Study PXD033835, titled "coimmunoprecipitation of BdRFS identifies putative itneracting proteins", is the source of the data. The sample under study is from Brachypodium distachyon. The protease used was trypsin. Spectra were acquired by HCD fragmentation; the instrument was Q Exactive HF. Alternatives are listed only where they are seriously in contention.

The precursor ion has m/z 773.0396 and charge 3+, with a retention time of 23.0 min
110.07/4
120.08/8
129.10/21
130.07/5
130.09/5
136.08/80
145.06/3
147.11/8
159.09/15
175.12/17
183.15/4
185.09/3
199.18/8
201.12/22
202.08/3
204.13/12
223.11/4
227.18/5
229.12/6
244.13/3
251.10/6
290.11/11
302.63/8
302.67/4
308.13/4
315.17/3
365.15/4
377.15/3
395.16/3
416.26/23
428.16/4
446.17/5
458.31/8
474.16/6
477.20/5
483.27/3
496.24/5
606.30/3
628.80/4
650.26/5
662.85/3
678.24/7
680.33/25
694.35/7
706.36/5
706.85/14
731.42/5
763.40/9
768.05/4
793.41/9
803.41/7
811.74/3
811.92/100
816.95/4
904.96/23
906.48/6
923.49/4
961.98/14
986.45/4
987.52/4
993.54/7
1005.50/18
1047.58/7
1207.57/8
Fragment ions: 175.12 y1, 416.26 y3, 694.35 y5, 986.45 y7, 628.80 y9++, 706.85 y11++, 763.40 y12++, 811.92 y13++, 904.96 y14++, 961.98 y15++, 1005.50 y16++, 145.06 b2, 308.13 b3, 395.16 b4, 803.41 y13-NH3++, 290.11 b3-H2O, 377.15 b4-H2O, 202.08 internal-SN, 223.11 internal-SY-CO, 251.10 internal-SY, 365.15 internal-YSN, 136.08 imm Y, 159.09 imm W
First choice: GSYSNWPIGVNRYEYDQLR (0.99)
Formula: C104H149N29O32
Calculated mass: 2316.0923 Da
Error: +2.0 ppm
Intensity explained: 58%
Cleavages seen: 12 of 18
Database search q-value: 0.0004
From protein: Amine oxidase domain-containing protein (BRADI_3g20677v3, A0A0Q3I6A4)
Protein's organism: Brachypodium distachyon